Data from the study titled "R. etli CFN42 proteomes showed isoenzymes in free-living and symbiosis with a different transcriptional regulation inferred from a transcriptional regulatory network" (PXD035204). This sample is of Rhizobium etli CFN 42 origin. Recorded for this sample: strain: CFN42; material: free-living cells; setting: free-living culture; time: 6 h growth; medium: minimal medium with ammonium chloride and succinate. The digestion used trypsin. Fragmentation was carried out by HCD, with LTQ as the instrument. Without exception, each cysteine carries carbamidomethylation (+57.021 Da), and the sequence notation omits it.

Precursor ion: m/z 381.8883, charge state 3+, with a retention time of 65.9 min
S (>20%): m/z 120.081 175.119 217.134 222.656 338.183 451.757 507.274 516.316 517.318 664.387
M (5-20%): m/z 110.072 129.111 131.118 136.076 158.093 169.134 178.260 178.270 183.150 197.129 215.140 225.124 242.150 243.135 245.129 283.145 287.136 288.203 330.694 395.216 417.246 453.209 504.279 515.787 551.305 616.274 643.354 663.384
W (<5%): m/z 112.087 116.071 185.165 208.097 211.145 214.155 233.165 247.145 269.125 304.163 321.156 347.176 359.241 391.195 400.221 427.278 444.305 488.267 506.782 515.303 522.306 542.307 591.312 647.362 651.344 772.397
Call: LQLETDLRR (prob. 99%)
PTMs: none
Molecular formula: C48H86N16O16
Precursor mass error: +2.0 ppm
Explained intensity: 26%
Cleavages seen: 6 of 8
Protein's organism: Rhizobium etli
Stretches of unproven order: T5-D6, L7-R8
What each peak is:
175.119	y1
451.757	y7^2
222.656	y3^2
507.274	y8-NH3^2
515.787	y8^2
395.216	y6^2
330.694	y5^2
643.354	y5-NH3
242.150	b2
158.093	y1-NH3
225.124	b2-NH3
506.782	y8-H2O^2
112.087	imm(R-NH3)
214.155	a2
542.307	y4-NH3
427.278	y3-NH3
772.397	y6-NH3
444.305	y3